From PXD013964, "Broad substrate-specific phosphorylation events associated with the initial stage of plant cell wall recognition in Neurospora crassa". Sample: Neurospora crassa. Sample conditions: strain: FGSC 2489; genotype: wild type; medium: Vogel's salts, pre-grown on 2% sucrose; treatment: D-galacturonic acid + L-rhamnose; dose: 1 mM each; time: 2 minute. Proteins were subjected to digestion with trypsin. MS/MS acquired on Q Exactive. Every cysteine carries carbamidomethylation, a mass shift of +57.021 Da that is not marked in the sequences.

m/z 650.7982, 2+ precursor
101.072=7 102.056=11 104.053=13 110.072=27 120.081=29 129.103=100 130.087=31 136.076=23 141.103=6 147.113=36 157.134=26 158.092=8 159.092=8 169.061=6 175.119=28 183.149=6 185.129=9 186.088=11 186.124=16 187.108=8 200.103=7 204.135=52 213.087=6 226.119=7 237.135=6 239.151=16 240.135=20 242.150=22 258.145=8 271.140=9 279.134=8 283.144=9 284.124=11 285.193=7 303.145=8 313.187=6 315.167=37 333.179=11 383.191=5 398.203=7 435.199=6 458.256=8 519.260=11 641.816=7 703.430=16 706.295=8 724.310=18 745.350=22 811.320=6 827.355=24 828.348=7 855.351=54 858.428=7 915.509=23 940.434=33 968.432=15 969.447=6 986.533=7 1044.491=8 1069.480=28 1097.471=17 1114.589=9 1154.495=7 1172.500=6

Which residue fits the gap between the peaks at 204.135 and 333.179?
Spacing 129.044 -> glutamate (E), residue mass 129.043.

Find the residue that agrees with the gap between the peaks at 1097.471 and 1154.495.
The gap is 57.024, which matches glycine (G), residue mass 57.021.

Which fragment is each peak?
147.113 y(1) +K; 204.135 y(2) +G; 333.179 y(3) +E; 435.199 b(3) +YRD; 724.310 b(6) +MGT; 855.351 b(7) +M; 968.432 b(8) +I; 1097.471 b(9) +E; 1154.495 b(10) +G; 129.103 y(1)-H2O; 130.087 y(1)-NH3; 186.124 y(2)-H2O; 187.108 y(2)-NH3; 315.167 y(3)-H2O; 303.145 b(2)-NH3; 706.295 b(6)-H2O; 827.355 a(7); 940.434 a(8); 1069.480 a(9); 102.056 Imm-E; 104.053 Imm-M; 136.076 Imm-Y

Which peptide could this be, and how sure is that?
YRDMGTMIEGK (confidence 0.90)

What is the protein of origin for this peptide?
Elongation factor 1-alpha (NCU04790, V5IKU8), residues 536 to 546.

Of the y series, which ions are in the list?
y1, y2 and y3.

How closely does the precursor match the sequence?
Expected m/z 650.8048; deviation -10.2 ppm.